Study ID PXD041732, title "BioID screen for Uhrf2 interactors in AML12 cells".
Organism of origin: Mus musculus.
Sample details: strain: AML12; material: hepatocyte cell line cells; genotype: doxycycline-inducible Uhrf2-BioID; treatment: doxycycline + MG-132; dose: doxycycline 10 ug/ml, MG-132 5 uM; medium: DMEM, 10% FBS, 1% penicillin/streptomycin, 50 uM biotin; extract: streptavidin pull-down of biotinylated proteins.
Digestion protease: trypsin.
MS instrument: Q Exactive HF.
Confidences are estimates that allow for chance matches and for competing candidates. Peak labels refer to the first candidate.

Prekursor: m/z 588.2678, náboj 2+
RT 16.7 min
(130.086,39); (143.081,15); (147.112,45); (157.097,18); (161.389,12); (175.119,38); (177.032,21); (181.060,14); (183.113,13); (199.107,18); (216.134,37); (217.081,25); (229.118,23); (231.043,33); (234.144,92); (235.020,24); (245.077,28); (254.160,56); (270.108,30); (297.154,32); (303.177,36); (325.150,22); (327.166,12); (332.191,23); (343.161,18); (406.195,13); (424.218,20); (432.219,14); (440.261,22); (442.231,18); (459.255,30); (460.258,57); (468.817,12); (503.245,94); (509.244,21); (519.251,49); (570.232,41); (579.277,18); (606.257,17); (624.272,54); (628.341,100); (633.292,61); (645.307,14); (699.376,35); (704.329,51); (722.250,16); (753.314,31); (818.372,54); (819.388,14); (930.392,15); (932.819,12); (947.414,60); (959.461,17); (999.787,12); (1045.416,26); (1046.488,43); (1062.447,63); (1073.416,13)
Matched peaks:
m/z 175.119: y1
m/z 303.177: y2
m/z 432.219: y3
m/z 519.251: y4
m/z 633.292: y5
m/z 704.329: y6
m/z 818.372: y7
m/z 947.414: y8
m/z 1062.447: y9
m/z 229.118: b2
m/z 930.392: y8-NH3
m/z 1045.416: y9-NH3
Assignment: IDENANSEQR
Probability: 99%
PTMs: none | Calculated mass: 1174.5214 Da | Bond coverage: 9 of 9 | Protein: E1A-binding protein p400 (Ep400, Q8CHI8) | Protein positions: 1860-1869